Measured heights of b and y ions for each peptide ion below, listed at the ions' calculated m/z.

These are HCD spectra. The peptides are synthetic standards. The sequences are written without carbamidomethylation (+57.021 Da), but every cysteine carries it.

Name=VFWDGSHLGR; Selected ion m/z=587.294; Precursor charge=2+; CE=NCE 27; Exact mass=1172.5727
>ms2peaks
(175.119 50) (y1)
(232.140 110) (y2)
(247.144 380) (b2)
(313.672 40) (y6 2+)
(345.224 70) (y3)
(371.186 40) (y7 2+)
(433.223 50) (b3)
(464.225 939) (y8 2+)
(482.283 80) (y4)
(537.759 579) (y9 2+)
(548.250 40) (b4)
(569.315 90) (y5)
(626.337 410) (y6)
(741.364 559) (y7)
(829.363 50) (b7)
(927.443 999) (y8)
(942.447 30) (b8)
(1074.512 60) (y9)
END

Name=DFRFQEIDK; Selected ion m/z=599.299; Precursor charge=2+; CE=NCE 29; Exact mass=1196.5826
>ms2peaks
(147.113 290) (y1)
(262.140 360) (y2)
(263.103 20) (b2)
(347.669 20) (b5 2+)
(375.224 110) (y3)
(412.190 50) (b6 2+)
(419.204 40) (b3)
(468.251 10) (y7 2+)
(468.732 10) (b7 2+)
(504.266 30) (y4)
(541.785 999) (y8 2+)
(566.272 20) (b4)
(632.325 20) (y5)
(694.331 80) (b5)
(779.393 50) (y6)
(823.373 300) (b6)
(936.457 220) (b7)
(1051.484 230) (b8)
END

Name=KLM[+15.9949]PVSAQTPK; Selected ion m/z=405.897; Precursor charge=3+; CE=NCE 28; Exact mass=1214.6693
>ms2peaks
(147.113 80) (y1)
(195.114 70) (b3 2+)
(242.186 30) (b2)
(244.166 390) (y2)
(293.175 10) (b5 2+)
(316.174 20) (y6 2+)
(336.691 30) (b6 2+)
(345.213 140) (y3)
(389.222 549) (b3)
(414.235 10) (y8 2+)
(473.272 100) (y4)
(486.274 240) (b4)
(544.309 190) (y5)
(585.343 60) (b5)
(631.341 999) (y6)
(672.375 40) (b6)
(730.409 20) (y7)
(743.412 20) (b7)
END